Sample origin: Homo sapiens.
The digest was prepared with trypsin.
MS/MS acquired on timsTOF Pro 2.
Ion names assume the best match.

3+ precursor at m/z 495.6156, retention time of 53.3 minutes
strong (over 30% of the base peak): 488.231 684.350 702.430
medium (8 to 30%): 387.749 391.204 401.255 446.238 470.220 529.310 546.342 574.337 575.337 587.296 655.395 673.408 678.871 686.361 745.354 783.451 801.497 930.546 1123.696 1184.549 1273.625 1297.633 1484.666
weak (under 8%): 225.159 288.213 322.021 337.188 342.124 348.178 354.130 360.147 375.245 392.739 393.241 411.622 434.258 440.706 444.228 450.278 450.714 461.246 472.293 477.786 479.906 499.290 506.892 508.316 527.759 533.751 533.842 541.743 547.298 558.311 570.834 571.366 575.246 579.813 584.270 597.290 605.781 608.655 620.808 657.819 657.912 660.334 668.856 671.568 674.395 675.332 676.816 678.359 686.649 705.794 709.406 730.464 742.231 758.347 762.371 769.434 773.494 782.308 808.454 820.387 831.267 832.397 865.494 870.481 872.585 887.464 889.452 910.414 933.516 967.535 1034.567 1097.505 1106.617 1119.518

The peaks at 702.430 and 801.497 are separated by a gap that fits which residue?
The gap equals 99.067 and corresponds to valine (V), which has a residue mass of 99.068.

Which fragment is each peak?
y4+ at 488.231, y5+ +V at 587.296, y6+ +P at 684.350, y12++ at 678.871, b4+ at 461.246, b5+ +L at 574.337, b6+ +K at 702.430, b7+ +V at 801.497, b7++ at 401.255, y4-H2O+ at 470.220, b4-NH3+ at 444.228, b7-NH3++ at 392.739, a7+ at 773.494, PED internal at 342.124, FNAL internal at 446.238

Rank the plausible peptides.
KFNALKVPVPEDK (99%)

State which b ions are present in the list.
b4, b5, b6 and b7.

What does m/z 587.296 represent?
The ion y5+ accounts for m/z 587.296: the last 5 residues (VPEDK), charge 1+.